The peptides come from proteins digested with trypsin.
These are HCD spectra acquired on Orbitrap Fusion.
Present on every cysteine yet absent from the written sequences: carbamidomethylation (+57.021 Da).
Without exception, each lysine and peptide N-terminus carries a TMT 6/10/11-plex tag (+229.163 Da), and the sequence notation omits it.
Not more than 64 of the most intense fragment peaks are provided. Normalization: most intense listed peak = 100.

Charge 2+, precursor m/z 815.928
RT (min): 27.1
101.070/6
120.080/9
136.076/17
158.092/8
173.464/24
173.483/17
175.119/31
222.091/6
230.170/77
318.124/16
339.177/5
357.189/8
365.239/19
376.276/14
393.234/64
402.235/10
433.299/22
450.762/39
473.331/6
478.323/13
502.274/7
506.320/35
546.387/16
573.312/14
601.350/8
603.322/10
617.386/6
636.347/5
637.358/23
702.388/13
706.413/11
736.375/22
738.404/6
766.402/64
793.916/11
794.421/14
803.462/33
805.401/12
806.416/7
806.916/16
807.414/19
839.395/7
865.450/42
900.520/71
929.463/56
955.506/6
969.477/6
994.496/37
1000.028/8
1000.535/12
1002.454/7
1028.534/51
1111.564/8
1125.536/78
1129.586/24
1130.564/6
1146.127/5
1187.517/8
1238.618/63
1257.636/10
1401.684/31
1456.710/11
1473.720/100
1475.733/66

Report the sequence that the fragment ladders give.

Given a precursor m/z of 815.928 and a charge of 2+, the neutral mass equals 1629.841 Da.

y ladder, starting at 19.018 for water plus a proton, read from the C-terminus:
y1 175.119: +156.101 = R
y? 502.274: +327.155 = a gap (residues unknown)
y? 603.322: +101.048 = T
y? 702.388: +99.066 = V
y? 865.450: +163.062 = Y
y? 994.496: +129.046 = E
y? 1125.536: +131.040 = M
y? 1238.618: +113.082 = L/I
Intact peptide (MH+) less the final y ion: 392.23 = Y with the terminal +229.16

Reading from the N-terminal end, the b series starts at a proton (1.007):
b1 393.234: +392.227 = Y with the terminal +229.16
b2 506.320: +113.086 = L/I
b3 637.358: +131.038 = M
b4 766.402: +129.044 = E
b5 929.463: +163.061 = Y
b6 1028.534: +99.071 = V
b7 1129.586: +101.052 = T
b8 1257.636: +128.050 = Q
From: last b ion; to: whole peptide (MH+ - H2O); difference: 355.20 = a gap (residues unknown)

Joining the ladders at b 1257.636 and y 175.119: 199.10 = a mass that would fit A + Q

What the steps support is YLMEYVTQ(199.10 Da)R; they leave the rest open. Any L could be I.

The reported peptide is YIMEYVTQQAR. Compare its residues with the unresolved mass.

QA accounts for the 199.10 gap (calc. 199.096).
Peptide mass: 1629.839 Da (calculated).

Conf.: high, 99%
Matched peaks: 101.070 -> immonium Q; 136.076 -> immonium Y; 158.092 -> y1-NH3; 175.119 -> y1; 230.170 -> intact tag; 357.189 -> y3-NH3; 365.239 -> a1; 393.234 -> b1; 478.323 -> a2; 502.274 -> y4; 506.320 -> b2; 603.322 -> y5; 637.358 -> b3; 702.388 -> y6; 738.404 -> a4; 766.402 -> b4; 806.916 -> precursor-H2O(2+); 807.414 -> precursor-NH3(2+); 865.450 -> y7; 929.463 -> b5; 994.496 -> y8; 1000.535 -> a6; 1028.534 -> b6; 1111.564 -> b7-H2O; 1125.536 -> y9; 1129.586 -> b7; 1238.618 -> y10; 1257.636 -> b8